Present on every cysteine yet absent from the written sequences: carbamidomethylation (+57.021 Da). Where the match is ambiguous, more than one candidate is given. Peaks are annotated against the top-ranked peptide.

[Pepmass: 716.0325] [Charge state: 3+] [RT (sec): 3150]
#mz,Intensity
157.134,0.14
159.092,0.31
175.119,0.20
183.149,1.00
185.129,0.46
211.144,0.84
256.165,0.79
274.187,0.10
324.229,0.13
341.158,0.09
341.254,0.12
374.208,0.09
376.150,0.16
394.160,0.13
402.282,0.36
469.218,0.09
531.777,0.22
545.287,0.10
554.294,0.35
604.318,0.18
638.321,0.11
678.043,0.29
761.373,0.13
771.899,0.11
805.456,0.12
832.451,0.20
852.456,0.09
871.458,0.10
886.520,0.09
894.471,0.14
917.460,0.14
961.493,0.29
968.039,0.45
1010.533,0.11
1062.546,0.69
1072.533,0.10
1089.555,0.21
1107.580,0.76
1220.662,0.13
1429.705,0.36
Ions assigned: {"y3 +VRK": 402.282, "y7": 832.451, "y8 +E": 961.493, "y9 +Q": 1089.555, "y9++": 545.287, "y10++ +W": 638.321, "y12 +PG": 1429.705, "y13++ +L": 771.899, "b2 +PI": 211.144, "b3 +Y": 374.208, "b8": 871.458, "y9-NH3": 1072.533, "a2": 183.149, "internal-YTE-H2O": 376.150, "internal-YTE": 394.160, "internal-PGWQ": 469.218, "W immonium": 159.092}
Leading candidate: PIYTELPGWQEDLSDVRK, very high, 99%
Chemical formula: C97H148N24O31; Calculated monoisotopic mass: 2145.0742 Da; Error: +0.7 ppm; Explained intensity: 43%; Source protein: Adenylosuccinate synthetase (purA, Q0RBA3); Precursor neutral mass: 2145.076 Da; Residues the ladder does not order: P1-I2, T4-E5, P7-G8, D12-D15, V16-K18

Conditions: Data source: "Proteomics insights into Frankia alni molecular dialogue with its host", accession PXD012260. Sample organism: Frankia alni ACN14a. Proteomic profiling of the nitrogen-fixing actinobacterium Frankia alni ACN14a to define proteins involved in its molecular dialogue with its actinorhizal plant host. Proteins briefly run into SDS-PAGE, excised as a single band, trypsin-digested; peptides analysed by nanoLC-MS/MS on a Q Exactive HF. The sample: strain: ACN14a. Proteolytic enzyme: trypsin.